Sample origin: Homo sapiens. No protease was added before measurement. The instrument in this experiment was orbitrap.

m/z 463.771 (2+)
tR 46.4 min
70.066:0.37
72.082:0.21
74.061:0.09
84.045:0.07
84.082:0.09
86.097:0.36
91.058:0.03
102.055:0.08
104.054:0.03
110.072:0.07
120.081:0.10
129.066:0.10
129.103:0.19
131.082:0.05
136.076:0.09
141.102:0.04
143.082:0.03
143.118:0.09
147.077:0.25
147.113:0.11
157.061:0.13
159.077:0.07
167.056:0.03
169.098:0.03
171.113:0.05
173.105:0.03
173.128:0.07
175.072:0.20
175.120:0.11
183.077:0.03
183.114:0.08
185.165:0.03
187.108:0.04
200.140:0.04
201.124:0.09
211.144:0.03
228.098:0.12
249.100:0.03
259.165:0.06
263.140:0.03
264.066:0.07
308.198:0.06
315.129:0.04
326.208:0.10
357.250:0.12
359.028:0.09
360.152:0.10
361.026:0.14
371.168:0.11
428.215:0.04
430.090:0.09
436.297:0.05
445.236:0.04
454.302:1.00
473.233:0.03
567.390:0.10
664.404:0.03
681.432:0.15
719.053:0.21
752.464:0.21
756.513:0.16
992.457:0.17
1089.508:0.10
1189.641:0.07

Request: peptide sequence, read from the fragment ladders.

With a charge of 2+, the precursor at m/z 463.771 amounts to 925.527 Da as a neutral molecule.

Beginning at water plus a proton (19.018), read the y ions from the C-terminus:
y1 147.113: +128.095 = K
y3 357.250: +210.137 = a gap that could be L/I + P
y4 454.302: +97.052 = P
y5 567.390: +113.088 = L/I
y6 681.432: +114.042 = N
y7 752.464: +71.032 = A
Taking the last y ion from MH+ leaves 174.07 = perhaps S + S

b series, N-terminal end first, starting from the mass of a proton (1.007):
b2 175.072: +174.065 = a gap that could be A + C, or S + S
b4 360.152: +185.080 = a gap that could be A + N, or G + Q
b5 473.233: +113.081 = L/I

Partial sequence: {174.065}ANLP{210.137}K. L = Leu or Ile.

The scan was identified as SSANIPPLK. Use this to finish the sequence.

Gap 174.065 -> SS (174.064)
Gap 210.137 -> PL (210.137)
Calculated mass 925.523 Da; observed 925.527 Da.

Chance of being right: 0.99
Assignments: y1 (147.113); y3 (357.250); y4 (454.302); y5 (567.390); y6 (681.432); y7 (752.464); b2 (175.072); b4 (360.152); b5 (473.233); y1-18 (129.103); y6-17 (664.404); b2-18 (157.061); b3-18 (228.098); a2 (147.077); internal SA-28 (131.082); internal SA (159.077); internal IP (211.144); internal IPP (308.198); immonium P (70.066); immonium K-17 (84.082); immonium L/I (86.097)